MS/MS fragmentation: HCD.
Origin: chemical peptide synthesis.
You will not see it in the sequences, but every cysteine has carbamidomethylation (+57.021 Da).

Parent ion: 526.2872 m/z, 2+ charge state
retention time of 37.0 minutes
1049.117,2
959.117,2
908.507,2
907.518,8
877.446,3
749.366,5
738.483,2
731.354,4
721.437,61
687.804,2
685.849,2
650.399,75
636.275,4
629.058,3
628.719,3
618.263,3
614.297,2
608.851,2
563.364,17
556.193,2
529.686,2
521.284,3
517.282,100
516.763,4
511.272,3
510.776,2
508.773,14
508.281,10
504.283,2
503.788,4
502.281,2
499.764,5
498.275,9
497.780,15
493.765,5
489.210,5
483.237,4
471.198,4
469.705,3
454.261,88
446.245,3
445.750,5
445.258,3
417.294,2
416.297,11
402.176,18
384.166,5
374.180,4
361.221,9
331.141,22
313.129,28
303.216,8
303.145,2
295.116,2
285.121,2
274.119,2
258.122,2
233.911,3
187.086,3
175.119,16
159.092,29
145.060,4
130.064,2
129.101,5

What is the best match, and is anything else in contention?
1. GSWASFLKR | firm

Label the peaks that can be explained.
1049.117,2 [unassigned]
959.117,2 [unassigned]
908.507,2 [unassigned]
907.518,8 [y7]
877.446,3 [b8]
749.366,5 [b7]
738.483,2 [unassigned]
731.354,4 [b7-18]
721.437,61 [y6]
687.804,2 [unassigned]
685.849,2 [unassigned]
650.399,75 [y5]
636.275,4 [b6]
629.058,3 [unassigned]
628.719,3 [unassigned]
618.263,3 [b6-18]
614.297,2 [unassigned]
608.851,2 [unassigned]
563.364,17 [y4]
556.193,2 [unassigned]
529.686,2 [unassigned]
521.284,3 [unassigned]
517.282,100 [parent-18^2+]
516.763,4 [unassigned]
511.272,3 [unassigned]
510.776,2 [unassigned]
508.773,14 [unassigned]
508.281,10 [unassigned]
504.283,2 [unassigned]
503.788,4 [unassigned]
502.281,2 [unassigned]
499.764,5 [unassigned]
498.275,9 [unassigned]
497.780,15 [y8^2+]
493.765,5 [unassigned]
489.210,5 [b5]
483.237,4 [unassigned]
471.198,4 [b5-18]
469.705,3 [unassigned]
454.261,88 [y7^2+]
446.245,3 [unassigned]
445.750,5 [y7-17^2+]
445.258,3 [y7-18^2+]
417.294,2 [unassigned]
416.297,11 [y3]
402.176,18 [b4]
384.166,5 [b4-18]
374.180,4 [a4]
361.221,9 [y6^2+]
331.141,22 [b3]
313.129,28 [b3-18]
303.216,8 [y2]
303.145,2 [a3]
295.116,2 [unassigned]
285.121,2 [unassigned]
274.119,2 [SW internal]
258.122,2 [WA internal]
233.911,3 [unassigned]
187.086,3 [unassigned]
175.119,16 [y1]
159.092,29 [W immonium]
145.060,4 [b2]
130.064,2 [unassigned]
129.101,5 [unassigned]

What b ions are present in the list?
b2, b3, b4, b5, b6, b7 and b8.

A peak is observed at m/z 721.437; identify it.
m/z 721.437 is y6: the last 6 residues (ASFLKR), charge 1+.